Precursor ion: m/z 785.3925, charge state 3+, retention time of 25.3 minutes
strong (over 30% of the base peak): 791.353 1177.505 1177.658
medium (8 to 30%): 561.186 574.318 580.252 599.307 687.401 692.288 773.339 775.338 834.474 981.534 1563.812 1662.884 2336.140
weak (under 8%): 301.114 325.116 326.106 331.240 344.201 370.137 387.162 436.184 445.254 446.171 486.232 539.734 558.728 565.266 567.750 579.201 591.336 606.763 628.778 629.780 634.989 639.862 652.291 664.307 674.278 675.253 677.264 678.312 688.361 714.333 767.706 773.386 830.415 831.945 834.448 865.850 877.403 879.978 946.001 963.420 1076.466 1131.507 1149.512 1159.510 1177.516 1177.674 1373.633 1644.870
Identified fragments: y10 1177.658, b7 791.353, y6 687.401, y14 1563.812, y8 981.534, y7 834.474, b6 692.288, y5 574.318, b7-H2O 773.339, b5-H2O 561.186, y15 1662.884, b5 579.201, b10 1076.466, b11 1177.516, y15-H2O 1644.870, y6²⁺ 344.201, y15²⁺ 831.945, y11²⁺ 639.862, b6-NH3 675.253, a11 1149.512, b13 1373.633, y17²⁺ 946.001, internal GNNT 387.162, b6-H2O 674.278, b11-H2O 1159.510, b4-H2O 446.171, y3 331.240, b3 301.114, y16-NH3²⁺ 879.978, y12-NH3²⁺ 688.361
Peptide: EGNYDLVGNNTPVFFIQDAIK [near certain]
Mods: none
Elemental formula: C107H160N26O34
Monoisotopic mass: 2353.1590 Da
Cleavages seen: 12 of 20
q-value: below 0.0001
Protein: Catalase (Amuc_2070, B2UPA8)
Location: 191-211
Organism: Akkermansia muciniphila

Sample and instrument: organism=Akkermansia muciniphila ATCC BAA-835. Experimental condition: strain: ATCC BAA-835; treatment: monoculture; medium: BHI base medium; material: cell pellet; time: 24 h. Cleavage enzyme: trypsin. Which instrument? timsTOF Pro.